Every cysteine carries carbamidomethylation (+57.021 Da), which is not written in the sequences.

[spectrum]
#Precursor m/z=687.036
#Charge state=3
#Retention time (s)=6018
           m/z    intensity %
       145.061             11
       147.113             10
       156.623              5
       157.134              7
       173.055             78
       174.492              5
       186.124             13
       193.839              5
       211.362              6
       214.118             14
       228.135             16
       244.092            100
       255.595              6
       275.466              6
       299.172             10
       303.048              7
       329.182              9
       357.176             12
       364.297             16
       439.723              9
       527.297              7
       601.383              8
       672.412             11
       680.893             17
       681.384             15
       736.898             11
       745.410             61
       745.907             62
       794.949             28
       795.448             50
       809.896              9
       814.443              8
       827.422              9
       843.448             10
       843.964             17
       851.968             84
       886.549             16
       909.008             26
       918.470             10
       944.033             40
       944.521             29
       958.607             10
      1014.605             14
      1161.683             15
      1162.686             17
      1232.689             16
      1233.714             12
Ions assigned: 147.113 (y1 +K), 601.383 (y5), 672.412 (y6 +A), 886.549 (y8 +TI), 1014.605 (y9 +Q), 1161.683 (y10 +F), 1232.689 (y11 +A), 680.893 (y12^2 +Q), 745.410 (y13^2 +E), 794.949 (y14^2 +V), 851.968 (y15^2 +N), 944.033 (y17^2 +AI), 173.055 (b1 +(carb)-E), 244.092 (b2 +A), 357.176 (b3 +I), 736.898 (y13-NH3^2), 843.448 (y15-NH3^2), 145.061 (a1), 329.182 (a3), 186.124 (int(NV-CO)), 214.118 (int(NV)), 228.135 (int(IN)), 299.172 (int(AIN)), 745.907 (y13^2+i), 795.448 (y14^2+i), 1162.686 (y10+i)
Sequences that fit:
#1 (carb)-EAINVEQAFQTIARNALK, very high, 99%
Mods: carbamylation on the N-terminus
Chemical formula: C89H147N27O29
Calculated mass: 2058.0858 Da
Organism: Homo sapiens
Observed mass: 2058.086 Da
Order not fixed by the main ion series: T11-I12, R14-L17

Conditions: Sample from Homo sapiens. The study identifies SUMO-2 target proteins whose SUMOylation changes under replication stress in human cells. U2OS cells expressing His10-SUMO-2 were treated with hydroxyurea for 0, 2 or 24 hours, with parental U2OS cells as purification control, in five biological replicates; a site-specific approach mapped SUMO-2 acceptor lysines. Protein digestion was performed with trypsin. Fragmented by HCD.